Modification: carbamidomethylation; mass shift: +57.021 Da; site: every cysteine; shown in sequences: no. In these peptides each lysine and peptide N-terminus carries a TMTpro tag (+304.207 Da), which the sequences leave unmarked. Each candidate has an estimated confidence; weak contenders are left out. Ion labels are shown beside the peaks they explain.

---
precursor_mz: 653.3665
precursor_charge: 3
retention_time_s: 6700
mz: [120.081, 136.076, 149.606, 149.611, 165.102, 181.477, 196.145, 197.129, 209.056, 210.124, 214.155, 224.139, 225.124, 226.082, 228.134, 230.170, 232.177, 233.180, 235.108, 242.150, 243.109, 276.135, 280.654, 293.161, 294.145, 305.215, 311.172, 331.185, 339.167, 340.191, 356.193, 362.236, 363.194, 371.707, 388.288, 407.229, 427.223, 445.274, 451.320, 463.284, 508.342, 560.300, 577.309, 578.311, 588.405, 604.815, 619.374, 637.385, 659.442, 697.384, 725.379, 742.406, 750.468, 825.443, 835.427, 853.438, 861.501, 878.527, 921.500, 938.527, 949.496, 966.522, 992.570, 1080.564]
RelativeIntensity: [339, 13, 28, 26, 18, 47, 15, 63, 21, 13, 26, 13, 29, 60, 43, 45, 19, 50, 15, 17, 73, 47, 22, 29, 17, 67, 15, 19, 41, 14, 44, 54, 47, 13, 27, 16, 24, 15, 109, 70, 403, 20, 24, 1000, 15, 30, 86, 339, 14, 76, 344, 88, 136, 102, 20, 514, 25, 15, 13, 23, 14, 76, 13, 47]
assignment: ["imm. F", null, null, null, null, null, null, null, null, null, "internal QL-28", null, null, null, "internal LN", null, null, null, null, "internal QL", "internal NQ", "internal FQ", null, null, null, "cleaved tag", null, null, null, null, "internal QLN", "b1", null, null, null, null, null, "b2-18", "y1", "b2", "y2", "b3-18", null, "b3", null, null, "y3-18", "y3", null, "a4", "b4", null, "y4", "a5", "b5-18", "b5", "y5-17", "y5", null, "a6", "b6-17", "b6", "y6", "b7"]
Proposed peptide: GTDFQLNQLEGK
Assignment confidence: confident
Modified residues: only the fixed ones
Error: +0.6 ppm
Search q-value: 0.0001
Precursor neutral mass: 1957.078 Da

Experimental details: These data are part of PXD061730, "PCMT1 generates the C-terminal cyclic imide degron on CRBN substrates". Species listed for the study: Homo sapiens and Mus musculus. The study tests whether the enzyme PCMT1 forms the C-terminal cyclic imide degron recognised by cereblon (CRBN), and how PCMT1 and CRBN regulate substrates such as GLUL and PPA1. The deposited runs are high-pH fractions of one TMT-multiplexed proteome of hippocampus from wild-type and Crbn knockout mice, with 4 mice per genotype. The sample: run type: fraction series; material: hippocampus; tmt channels: wild type and Crbn knockout mice (4 each); fraction: 7. Digestion protease: trypsin. Instrument: Orbitrap Eclipse (fragmentation by HCD).